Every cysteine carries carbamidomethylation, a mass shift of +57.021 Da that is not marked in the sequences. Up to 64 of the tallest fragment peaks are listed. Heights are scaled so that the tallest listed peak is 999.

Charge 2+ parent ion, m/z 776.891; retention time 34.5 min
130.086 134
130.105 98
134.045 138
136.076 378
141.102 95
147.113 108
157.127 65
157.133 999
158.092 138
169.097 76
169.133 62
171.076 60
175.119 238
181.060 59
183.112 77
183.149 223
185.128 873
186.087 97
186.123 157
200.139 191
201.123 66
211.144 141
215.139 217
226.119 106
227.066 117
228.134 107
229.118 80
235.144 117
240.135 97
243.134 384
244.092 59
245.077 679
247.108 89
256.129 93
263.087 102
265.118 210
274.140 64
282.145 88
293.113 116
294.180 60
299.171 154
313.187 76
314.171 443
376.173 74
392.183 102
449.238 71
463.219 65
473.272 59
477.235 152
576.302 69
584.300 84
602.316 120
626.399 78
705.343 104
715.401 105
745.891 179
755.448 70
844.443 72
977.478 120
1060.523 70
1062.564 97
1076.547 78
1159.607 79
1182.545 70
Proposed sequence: ALEYVEAKSSVLED
ID confidence: confident, 99%
Matched intensity: 61%; Observed mass: 1551.767 Da
Interpreted peaks: 134.045 (y1) | 136.076 (immonium Y) | 157.133 (a2) | 185.128 (b2) | 200.139 (int(AK)) | 201.123 (int(VE-CO)) | 215.139 (int(LE-CO)) | 229.118 (int(VE)) | 243.134 (int(LE)) | 245.077 (y2-H2O) | 256.129 (int(SSV-H2O)) | 263.087 (y2) | 265.118 (int(EY-CO)) | 274.140 (int(SSV)) | 293.113 (int(EY)) | 314.171 (b3) | 376.173 (y3) | 392.183 (int(EYV)) | 449.238 (a4) | 463.219 (int(YVEA)) | 477.235 (b4) | 576.302 (b5) | 705.343 (b6) | 977.478 (y9) | 1060.523 (b10-H2O) | 1076.547 (y10) | 1159.607 (b11-H2O)

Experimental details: The sample was taken from Homo sapiens. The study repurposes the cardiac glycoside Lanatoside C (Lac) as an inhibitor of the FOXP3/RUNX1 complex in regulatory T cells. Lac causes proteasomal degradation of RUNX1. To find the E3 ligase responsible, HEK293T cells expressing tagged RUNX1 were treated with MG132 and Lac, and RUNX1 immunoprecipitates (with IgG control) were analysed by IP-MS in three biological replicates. The sample: strain: HEK293T expressing RUNX1-Clu-Myc; genotype: overexpression of RUNX1-Clu-Myc; treatment: MG132 then Lanatoside C; dose: MG132 5 µM; time: MG132 1 h, then Lanatoside C 6 h. The peptides result from digestion with trypsin. Acquisition: HCD on Orbitrap Fusion Lumos.